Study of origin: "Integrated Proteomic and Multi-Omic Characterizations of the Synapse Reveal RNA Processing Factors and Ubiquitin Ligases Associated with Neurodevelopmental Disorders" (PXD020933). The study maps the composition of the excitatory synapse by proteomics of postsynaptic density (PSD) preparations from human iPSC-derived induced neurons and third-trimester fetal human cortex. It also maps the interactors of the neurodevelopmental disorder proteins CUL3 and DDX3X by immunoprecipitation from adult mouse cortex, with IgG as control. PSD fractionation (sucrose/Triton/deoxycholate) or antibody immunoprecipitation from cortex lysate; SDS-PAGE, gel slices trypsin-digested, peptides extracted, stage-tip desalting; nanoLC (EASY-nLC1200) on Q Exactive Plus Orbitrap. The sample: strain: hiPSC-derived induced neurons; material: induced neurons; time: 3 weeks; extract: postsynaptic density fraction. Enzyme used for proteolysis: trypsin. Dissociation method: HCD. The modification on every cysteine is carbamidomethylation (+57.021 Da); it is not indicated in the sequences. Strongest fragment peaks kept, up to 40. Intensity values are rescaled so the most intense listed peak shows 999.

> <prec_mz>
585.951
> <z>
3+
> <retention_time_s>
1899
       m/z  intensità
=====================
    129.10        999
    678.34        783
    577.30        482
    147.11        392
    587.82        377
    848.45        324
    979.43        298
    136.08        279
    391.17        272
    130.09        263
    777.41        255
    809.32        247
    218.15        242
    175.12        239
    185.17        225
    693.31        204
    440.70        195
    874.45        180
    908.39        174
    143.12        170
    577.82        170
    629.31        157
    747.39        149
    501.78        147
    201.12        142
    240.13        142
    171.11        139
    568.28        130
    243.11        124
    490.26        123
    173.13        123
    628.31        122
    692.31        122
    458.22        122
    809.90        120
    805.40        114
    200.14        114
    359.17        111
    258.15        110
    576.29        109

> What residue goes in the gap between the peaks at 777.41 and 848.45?
Between the peaks lies a gap of 71.04, matching alanine (A), for which the residue mass is 71.04.

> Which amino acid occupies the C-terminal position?
Residue: lysine (K).

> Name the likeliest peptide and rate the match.
  M(ox)DENRFVAVTSSNAAK - 99%

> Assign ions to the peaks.
y1-H2O 129.10 | y1-NH3 130.09 | internal-VA-CO 143.12 | y1 147.11 | internal-VA 171.11 | y2-H2O 200.14 | y2-NH3 201.12 | y2 218.15 | y5 490.26 | y6 577.30 | y7 678.34 | y14++ 747.39 | y8 777.41 | b6 809.32 | y9 848.45 | b7 908.39 | b8 979.43

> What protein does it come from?
Dihydropyrimidinase-related protein 5 (DPYSL5, Q9BPU6, Homo sapiens), residues 368 to 383; the same sequence is also encoded elsewhere (other genes: 1).